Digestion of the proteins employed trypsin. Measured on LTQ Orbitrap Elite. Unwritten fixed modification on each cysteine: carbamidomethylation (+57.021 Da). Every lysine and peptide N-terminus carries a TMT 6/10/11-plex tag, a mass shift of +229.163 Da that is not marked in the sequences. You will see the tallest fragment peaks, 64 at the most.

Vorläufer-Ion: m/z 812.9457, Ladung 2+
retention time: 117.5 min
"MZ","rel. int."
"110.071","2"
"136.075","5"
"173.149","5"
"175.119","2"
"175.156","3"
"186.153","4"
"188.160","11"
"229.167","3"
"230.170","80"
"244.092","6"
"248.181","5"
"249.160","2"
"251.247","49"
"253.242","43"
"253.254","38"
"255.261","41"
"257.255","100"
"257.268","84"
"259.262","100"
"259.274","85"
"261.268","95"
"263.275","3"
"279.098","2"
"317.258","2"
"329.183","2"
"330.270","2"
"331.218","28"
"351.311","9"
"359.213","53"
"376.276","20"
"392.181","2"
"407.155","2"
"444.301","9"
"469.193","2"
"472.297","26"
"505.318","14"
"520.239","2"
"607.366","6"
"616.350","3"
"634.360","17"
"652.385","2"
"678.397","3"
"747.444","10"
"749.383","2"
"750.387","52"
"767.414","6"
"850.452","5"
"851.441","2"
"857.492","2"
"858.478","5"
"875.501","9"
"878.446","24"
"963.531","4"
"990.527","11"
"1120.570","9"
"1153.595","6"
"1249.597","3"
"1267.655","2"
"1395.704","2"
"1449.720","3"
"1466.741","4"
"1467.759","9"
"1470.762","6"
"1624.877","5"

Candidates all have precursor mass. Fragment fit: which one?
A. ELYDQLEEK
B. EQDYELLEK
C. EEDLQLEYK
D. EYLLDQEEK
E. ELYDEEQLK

Candidate A: ELYDQLEEK. Ion types: b and y; matched: 12 for A, 5 for B, 3 for C, 7 for D and 8 for E.

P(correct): 99%
Labelled peaks:
136.075 → immonium Y
230.170 → tag ion
331.218 → a1
359.213 → b1
376.276 → y1
392.181 → internal-LYD
407.155 → internal-YDQ
444.301 → a2
472.297 → b2
505.318 → y2
520.239 → internal-LYDQ
607.366 → a3
616.350 → y3-H2O
634.360 → y3
747.444 → y4
750.387 → b4
850.452 → a5
857.492 → y5-H2O
858.478 → y5-NH3
875.501 → y5
878.446 → b5
990.527 → y6
1120.570 → b7
1153.595 → y7
1624.877 → prec